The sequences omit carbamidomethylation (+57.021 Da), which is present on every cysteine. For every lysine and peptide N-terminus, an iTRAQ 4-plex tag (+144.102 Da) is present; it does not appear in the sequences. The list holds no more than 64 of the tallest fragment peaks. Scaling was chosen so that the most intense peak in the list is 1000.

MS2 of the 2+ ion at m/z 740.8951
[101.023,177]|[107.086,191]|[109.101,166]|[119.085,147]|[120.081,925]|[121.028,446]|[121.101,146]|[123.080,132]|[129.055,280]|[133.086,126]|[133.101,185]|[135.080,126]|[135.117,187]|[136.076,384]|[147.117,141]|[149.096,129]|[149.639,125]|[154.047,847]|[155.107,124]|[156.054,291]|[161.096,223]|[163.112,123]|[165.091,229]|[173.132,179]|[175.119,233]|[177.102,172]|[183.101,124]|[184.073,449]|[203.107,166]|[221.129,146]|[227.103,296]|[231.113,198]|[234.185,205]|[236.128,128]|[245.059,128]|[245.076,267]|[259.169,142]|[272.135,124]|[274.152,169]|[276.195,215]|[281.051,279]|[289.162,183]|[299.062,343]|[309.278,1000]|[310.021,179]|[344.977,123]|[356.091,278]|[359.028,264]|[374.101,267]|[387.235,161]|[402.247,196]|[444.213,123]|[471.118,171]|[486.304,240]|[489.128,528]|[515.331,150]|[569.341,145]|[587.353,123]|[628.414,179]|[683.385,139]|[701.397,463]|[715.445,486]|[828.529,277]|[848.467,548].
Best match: EIVTNFLAGFEP 99%
Theoretical neutral mass: 1479.7731 Da; Precursor mass error: +1.7 ppm; Explained intensity: 20%; Bond coverage: 6 of 11; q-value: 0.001; Source protein: ATP synthase F(1) complex subunit alpha, mitochondrial (Atp5f1a, Q03265); Protein positions: 542-553; Taxon: Mus musculus; Residues the ladder does not order: L7-P12
Fragment matches:
[101.023,177] [?]|[107.086,191] [?]|[109.101,166] [?]|[119.085,147] [?]|[120.081,925] [immonium F]|[121.028,446] [?]|[121.101,146] [?]|[123.080,132] [?]|[129.055,280] [?]|[133.086,126] [?]|[133.101,185] [?]|[135.080,126] [?]|[135.117,187] [?]|[136.076,384] [?]|[147.117,141] [?]|[149.096,129] [?]|[149.639,125] [?]|[154.047,847] [?]|[155.107,124] [?]|[156.054,291] [?]|[161.096,223] [?]|[163.112,123] [?]|[165.091,229] [?]|[173.132,179] [?]|[175.119,233] [?]|[177.102,172] [?]|[183.101,124] [?]|[184.073,449] [?]|[203.107,166] [?]|[221.129,146] [?]|[227.103,296] [y2-H2O]|[231.113,198] [?]|[234.185,205] [?]|[236.128,128] [?]|[245.059,128] [?]|[245.076,267] [?]|[259.169,142] [?]|[272.135,124] [?]|[274.152,169] [b1]|[276.195,215] [?]|[281.051,279] [?]|[289.162,183] [?]|[299.062,343] [?]|[309.278,1000] [?]|[310.021,179] [?]|[344.977,123] [?]|[356.091,278] [?]|[359.028,264] [?]|[374.101,267] [?]|[387.235,161] [b2]|[402.247,196] [?]|[444.213,123] [?]|[471.118,171] [?]|[486.304,240] [b3]|[489.128,528] [?]|[515.331,150] [?]|[569.341,145] [b4-H2O]|[587.353,123] [b4]|[628.414,179] [?]|[683.385,139] [b5-H2O]|[701.397,463] [b5]|[715.445,486] [?]|[828.529,277] [?]|[848.467,548] [b6].

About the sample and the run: This sample is of Mus musculus origin. The sample: material: sperm; itraq mix: Cmtm4 knockout and wild type. Peptides were produced with trypsin as the protease. MS used: Q Exactive.